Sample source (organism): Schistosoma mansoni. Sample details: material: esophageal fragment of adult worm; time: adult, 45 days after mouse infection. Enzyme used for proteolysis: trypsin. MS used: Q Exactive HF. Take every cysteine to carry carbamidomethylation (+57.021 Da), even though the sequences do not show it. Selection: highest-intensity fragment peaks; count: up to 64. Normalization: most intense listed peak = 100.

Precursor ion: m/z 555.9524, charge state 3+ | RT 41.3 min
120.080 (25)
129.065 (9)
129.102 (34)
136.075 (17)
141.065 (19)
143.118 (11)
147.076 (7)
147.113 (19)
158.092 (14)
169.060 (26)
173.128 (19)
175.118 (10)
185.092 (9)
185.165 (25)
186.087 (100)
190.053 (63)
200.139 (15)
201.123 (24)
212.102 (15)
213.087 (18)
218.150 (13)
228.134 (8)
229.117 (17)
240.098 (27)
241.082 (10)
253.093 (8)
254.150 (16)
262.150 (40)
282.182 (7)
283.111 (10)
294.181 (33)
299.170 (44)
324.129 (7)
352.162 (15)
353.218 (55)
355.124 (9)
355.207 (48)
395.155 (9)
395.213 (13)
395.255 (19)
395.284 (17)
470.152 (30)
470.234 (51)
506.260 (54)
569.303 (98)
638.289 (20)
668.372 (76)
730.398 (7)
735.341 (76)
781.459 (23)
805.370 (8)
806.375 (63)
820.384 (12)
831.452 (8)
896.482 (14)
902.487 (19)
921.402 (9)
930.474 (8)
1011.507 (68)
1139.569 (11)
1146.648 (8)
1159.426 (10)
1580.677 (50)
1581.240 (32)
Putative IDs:
#1 ANLVEQDDLVVDHAK	almost certain, 99%
Mods: none | Molecular formula: C71H116N20O26 | Calculated mass: 1664.8370 Da | Error: -1.0 ppm | Matched intensity: 48% | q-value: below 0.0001 | Measured neutral mass: 1664.835 Da | Stretches of unproven order: A1-N2, V4-E5
Fragment annotation: {"147.113": "y1", "218.150": "y2", "355.207": "y3", "470.234": "y4", "569.303": "y5", "668.372": "y6", "781.459": "y7", "896.482": "y8", "1011.507": "y9", "506.260": "y9^2", "1139.569": "y10", "186.087": "b2", "299.170": "b3", "129.102": "y1-18", "200.139": "y2-18", "201.123": "y2-17", "169.060": "b2-17", "158.092": "a2", "228.134": "internal NL", "229.117": "internal VE", "253.093": "internal DH", "324.129": "internal DHA", "352.162": "internal VDH"}